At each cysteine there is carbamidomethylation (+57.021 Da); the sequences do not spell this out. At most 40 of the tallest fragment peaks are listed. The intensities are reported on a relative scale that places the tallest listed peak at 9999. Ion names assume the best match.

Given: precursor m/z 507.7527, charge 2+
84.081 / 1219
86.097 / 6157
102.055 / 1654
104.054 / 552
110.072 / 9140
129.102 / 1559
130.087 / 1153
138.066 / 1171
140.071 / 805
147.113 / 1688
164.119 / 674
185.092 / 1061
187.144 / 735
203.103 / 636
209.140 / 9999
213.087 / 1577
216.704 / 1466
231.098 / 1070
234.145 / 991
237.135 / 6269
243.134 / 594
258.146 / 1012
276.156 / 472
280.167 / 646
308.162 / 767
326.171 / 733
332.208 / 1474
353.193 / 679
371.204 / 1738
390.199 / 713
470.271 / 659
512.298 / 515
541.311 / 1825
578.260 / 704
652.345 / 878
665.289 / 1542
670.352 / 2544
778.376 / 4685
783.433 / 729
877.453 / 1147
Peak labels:
84.081  immonium K-NH3
86.097  immonium L/I
102.055  immonium E
104.054  immonium M
110.072  immonium H
129.102  y(1)-H2O
130.087  y(1)-NH3
147.113  y(1)
209.140  a(2)
237.135  b(2)
258.146  y(2)-H2O
276.156  y(2)
332.208  b(3)-H2O
390.199  y(3)
578.260  y(5)
665.289  y(6)
778.376  y(7)
877.453  y(8)
Hits: {"HVISGMNEK": "90%"}
Modified residues: none; Calculated mass: 1013.4964 Da; Explained intensity: 69%; Bond coverage: 7 of 8; Protein match: Gamma giardin (QR46_3560, A0A132NQX6); Residues whose order the peaks leave open: G5-M6

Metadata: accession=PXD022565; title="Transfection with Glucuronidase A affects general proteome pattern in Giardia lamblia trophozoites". The sample originates from Giardia duodenalis assemblage B. Conditions of this sample: strain: WBC6; material: trophozoites; genotype: wild type (untransfected); medium: modified TYI-S-33. Cleavage enzyme: trypsin. Spectra from Q Exactive HF, fragmentation method HCD.